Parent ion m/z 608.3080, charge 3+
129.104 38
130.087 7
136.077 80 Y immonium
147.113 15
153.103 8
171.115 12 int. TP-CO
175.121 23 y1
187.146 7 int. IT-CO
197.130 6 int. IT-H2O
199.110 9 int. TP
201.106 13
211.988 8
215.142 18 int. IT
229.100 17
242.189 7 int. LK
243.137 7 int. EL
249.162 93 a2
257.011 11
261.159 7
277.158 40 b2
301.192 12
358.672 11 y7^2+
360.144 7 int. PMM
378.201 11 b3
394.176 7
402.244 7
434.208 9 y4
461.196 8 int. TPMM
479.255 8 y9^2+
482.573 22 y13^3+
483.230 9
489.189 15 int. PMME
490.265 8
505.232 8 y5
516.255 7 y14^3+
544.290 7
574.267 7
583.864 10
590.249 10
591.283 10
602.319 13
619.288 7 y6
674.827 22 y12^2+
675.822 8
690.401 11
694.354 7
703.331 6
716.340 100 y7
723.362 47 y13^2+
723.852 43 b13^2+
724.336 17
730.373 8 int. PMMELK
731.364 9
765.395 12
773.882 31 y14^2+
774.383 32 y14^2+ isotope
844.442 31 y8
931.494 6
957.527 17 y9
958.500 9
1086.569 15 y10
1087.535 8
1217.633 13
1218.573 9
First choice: YITPMMELKPNAGSDR
Match confidence: very strong
Competing matches: none in contention
Mods: none
Monoisotopic mass: 1821.8753 Da
Intensity explained: 69%
Bond coverage: 12 of 15
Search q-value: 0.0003
Organism: Homo sapiens
Precursor neutral mass: 1821.902 Da
Peptide ends: one end was not made by the enzyme
Order not fixed by the main ion series: Y1-I2, S14-D15

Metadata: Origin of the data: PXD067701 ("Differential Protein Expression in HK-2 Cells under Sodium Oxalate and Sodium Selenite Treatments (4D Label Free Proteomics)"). Organism: Homo sapiens. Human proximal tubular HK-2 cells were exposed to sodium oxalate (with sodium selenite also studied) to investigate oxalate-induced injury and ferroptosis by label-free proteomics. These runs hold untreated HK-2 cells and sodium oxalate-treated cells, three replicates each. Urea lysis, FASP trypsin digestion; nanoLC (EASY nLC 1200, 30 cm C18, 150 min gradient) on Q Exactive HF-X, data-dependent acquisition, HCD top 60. Sample conditions: strain: HK-2; material: cells; treatment: sodium oxalate. Peptides were generated by digestion with trypsin. Fragmentation mode: HCD.